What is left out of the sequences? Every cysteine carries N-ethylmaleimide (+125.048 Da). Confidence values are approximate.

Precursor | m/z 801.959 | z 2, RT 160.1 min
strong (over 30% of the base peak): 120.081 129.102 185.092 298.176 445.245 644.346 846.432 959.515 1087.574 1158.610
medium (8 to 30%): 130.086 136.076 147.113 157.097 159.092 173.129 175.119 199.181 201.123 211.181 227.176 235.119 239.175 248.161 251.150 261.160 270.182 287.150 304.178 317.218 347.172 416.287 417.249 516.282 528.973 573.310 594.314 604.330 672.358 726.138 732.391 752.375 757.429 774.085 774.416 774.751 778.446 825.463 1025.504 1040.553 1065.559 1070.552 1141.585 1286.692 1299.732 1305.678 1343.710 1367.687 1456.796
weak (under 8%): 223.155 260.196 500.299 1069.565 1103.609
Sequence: FRPVPLDTNFVGIK
How sure: high, 90%
Modifications: none; Matched intensity: 30%; Source protein: Obelus (obe, Q9VF56); Location: 686-699; Species: Drosophila melanogaster; Observed mass: 1601.903 Da; Residues the ladder does not order: F1-R2, P3-V4, P5-D7, T8-N9
Annotated peaks: 129.102 -> y1-H2O, 120.081 -> F immonium, 147.113 -> y1, 130.086 -> y1-NH3, 1343.710 -> b12, 317.218 -> y3, 825.463 -> b7, 1299.732 -> y12, 304.178 -> b2, 287.150 -> b2-NH3, 1286.692 -> b11, 270.182 -> internal-VGI, 594.314 -> b10++, 1040.553 -> b9, 778.446 -> y7, 416.287 -> y4, 1456.796 -> b13, 672.358 -> b12++, 417.249 -> internal-FVGI, 1103.609 -> y10, 260.196 -> y2, 500.299 -> b4

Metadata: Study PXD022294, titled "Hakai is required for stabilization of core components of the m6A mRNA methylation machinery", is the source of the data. The specimen is from Drosophila melanogaster. The sample: strain: S2R+; material: cells; genotype: control knockdown (lacZ dsRNA). Digestion enzyme: trypsin. Note that the data were acquired on Q Exactive Plus with HCD fragmentation.